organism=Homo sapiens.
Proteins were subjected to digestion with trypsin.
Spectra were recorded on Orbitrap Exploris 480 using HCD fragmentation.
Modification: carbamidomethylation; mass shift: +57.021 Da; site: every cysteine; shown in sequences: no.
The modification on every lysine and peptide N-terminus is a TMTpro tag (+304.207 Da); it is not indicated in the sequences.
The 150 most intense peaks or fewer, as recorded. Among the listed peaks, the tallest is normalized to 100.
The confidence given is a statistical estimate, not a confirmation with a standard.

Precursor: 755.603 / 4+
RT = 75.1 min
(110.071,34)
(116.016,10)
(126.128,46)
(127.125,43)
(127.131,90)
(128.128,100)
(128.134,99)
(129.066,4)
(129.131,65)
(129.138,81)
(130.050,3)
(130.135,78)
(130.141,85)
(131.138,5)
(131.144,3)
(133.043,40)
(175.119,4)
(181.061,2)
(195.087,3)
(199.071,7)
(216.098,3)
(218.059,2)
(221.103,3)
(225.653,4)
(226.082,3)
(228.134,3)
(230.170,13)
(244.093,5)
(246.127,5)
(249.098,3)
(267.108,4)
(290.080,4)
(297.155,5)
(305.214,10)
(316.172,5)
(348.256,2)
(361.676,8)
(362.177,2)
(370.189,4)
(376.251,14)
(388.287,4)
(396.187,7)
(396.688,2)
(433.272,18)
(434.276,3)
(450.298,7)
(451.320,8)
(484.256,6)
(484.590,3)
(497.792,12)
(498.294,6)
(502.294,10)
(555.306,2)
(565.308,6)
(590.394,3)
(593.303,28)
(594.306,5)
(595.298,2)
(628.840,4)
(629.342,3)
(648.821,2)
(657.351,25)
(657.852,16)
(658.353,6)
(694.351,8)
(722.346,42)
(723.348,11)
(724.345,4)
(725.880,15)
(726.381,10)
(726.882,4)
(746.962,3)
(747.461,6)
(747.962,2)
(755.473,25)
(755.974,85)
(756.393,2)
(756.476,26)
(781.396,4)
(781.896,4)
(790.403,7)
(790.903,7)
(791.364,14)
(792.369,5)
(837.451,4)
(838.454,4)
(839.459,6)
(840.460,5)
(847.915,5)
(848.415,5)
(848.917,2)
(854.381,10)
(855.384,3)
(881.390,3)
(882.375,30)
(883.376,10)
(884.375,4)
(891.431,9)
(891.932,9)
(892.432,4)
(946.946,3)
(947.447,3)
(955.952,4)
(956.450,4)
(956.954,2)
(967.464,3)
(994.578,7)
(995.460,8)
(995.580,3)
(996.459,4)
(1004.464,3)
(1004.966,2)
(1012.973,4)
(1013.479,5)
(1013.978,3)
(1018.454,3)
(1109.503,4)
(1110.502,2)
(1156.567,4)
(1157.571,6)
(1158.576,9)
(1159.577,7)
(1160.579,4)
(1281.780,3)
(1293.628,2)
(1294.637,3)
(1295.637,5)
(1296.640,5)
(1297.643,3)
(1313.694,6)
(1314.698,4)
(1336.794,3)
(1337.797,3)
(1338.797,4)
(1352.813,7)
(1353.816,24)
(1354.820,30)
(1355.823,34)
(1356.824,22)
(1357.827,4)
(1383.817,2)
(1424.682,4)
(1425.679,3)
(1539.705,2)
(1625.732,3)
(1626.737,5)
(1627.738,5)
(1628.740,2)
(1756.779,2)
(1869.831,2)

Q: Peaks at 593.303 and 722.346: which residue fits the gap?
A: It works out to 129.043, which fits glutamate (E) (residue mass 129.043).

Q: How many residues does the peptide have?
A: Residues: 20.

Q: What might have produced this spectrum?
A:
1. AGCECLNESDEHGFDNCLRK: almost certain

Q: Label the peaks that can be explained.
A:
imm H: 110.071
reporter: 126.128
reporter: 127.125
reporter: 127.131
reporter: 128.128
reporter: 128.134
reporter: 129.131
reporter: 129.138
reporter: 130.135
reporter: 130.141
reporter: 131.138
reporter: 131.144
imm C(cam): 133.043
HG internal: 195.087
NE-CO internal: 216.098
GC internal: 218.059
NE-H2O internal: 226.082
LN internal: 228.134
NE internal: 244.093
EH-H2O internal: 249.098
EH internal: 267.108
CE internal: 290.080
cleaved tag: 305.214
a1: 348.256
b1: 376.251
b2: 433.272
b2 iso1: 434.276
y1: 451.320
y9(3+): 484.256
y9(3+) iso1: 484.590
y5(2+): 497.792
y5(2+) iso1: 498.294
y6(2+): 555.306
a3: 565.308
y2-NH3: 590.394
b3: 593.303
b3 iso1: 594.306
y7(2+): 628.840
y7(2+) iso1: 629.342
y8(2+): 657.351
y8(2+) iso1: 657.852
y8(2+) iso2: 658.353
a4: 694.351
b4: 722.346
b4 iso1: 723.348
b4 iso2: 724.345
y9(2+): 725.880
y9(2+) iso1: 726.381
y9(2+) iso2: 726.882
y10-H2O(2+): 781.396
y10-H2O(2+) iso1: 781.896
y10(2+): 790.403
y10(2+) iso1: 790.903
y11(2+): 847.915
y11(2+) iso1: 848.415
y11(2+) iso2: 848.917
a5: 854.381
a5 iso1: 855.384
b5: 882.375
b5 iso1: 883.376
b5 iso2: 884.375
y12(2+): 891.431
y12(2+) iso1: 891.932
y12(2+) iso2: 892.432
y13-H2O(2+): 946.946
y13-H2O(2+) iso1: 947.447
y13(2+): 955.952
y13(2+) iso1: 956.450
y13(2+) iso2: 956.954
a6: 967.464
y5: 994.578
b6: 995.460
y5 iso1: 995.580
b6 iso1: 996.459
y14-NH3(2+): 1004.464
y14-NH3(2+) iso1: 1004.966
y14(2+): 1012.973
y14(2+) iso1: 1013.479
y14(2+) iso2: 1013.978
b7: 1109.503
b7 iso1: 1110.502
y8: 1313.694
y8 iso1: 1314.698

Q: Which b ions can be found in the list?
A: b1, b2, b3, b4, b5, b6 and b7.